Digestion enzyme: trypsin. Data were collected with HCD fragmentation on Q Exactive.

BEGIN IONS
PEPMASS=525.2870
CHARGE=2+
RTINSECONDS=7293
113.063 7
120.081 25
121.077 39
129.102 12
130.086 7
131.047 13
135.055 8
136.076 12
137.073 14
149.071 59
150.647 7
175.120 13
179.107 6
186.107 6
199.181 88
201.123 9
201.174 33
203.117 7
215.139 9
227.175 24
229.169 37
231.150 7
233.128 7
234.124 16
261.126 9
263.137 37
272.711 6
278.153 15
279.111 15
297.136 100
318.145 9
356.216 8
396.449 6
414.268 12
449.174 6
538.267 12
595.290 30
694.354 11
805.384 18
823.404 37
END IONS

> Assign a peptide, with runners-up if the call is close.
{"LIEVGPYMK": "99%"}

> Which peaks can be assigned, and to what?
* 278.15 = y2
* 538.27 = y4
* 595.29 = y5
* 694.35 = y6
* 823.40 = y7
* 227.18 = b2
* 356.22 = b3
* 129.10 = y1-H2O
* 130.09 = y1-NH3
* 261.13 = y2-NH3
* 805.38 = y7-H2O
* 199.18 = a2
* 318.15 = int. GPY
* 136.08 = Imm-Y

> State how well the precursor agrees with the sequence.
Calc. m/z 525.2886, error -3.1 ppm.

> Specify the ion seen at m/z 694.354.
The identity of the m/z 694.354 peak is y6: the last 6 residues (VGPYMK), charge 1+.

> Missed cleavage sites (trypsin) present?
Missed sites: 0.